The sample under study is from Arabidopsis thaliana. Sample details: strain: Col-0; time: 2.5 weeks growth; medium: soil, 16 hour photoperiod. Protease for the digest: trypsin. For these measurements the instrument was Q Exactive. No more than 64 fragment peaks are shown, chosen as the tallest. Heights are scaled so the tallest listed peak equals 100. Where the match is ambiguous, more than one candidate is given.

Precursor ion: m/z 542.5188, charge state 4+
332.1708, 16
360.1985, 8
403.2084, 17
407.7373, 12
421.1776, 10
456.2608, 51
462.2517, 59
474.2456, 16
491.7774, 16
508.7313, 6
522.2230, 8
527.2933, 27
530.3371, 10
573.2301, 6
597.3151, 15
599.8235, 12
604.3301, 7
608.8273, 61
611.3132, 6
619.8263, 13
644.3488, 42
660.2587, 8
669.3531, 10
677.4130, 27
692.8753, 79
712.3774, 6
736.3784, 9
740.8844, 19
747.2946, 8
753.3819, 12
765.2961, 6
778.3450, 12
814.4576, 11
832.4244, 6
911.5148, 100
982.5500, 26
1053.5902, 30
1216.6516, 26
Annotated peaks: 407.74 is y7++, 456.26 is y8++, 462.25 is y13+++, 491.78 is y9++, 522.22 is b5, 527.29 is y10++, 530.34 is y5, 597.32 is PHFSK internal, 599.82 is y11-H2O++, 608.83 is y11++, 644.35 is y12++, 692.88 is y13++, 765.30 is b8-H2O, 814.46 is y7, 911.51 is y8, 982.55 is y9, 1053.59 is y10, 1216.65 is y11
Match: TTGFDSSSPAYAAPHFSKPAK [0.99]
Chemical formula: C98H143N25O31 | Precursor mass error: +3.6 ppm | Bond coverage: 9 of 20 | Measured neutral mass: 2166.046 Da | Order not shown by the fragments: T1-D5, H15-F16, S17-K21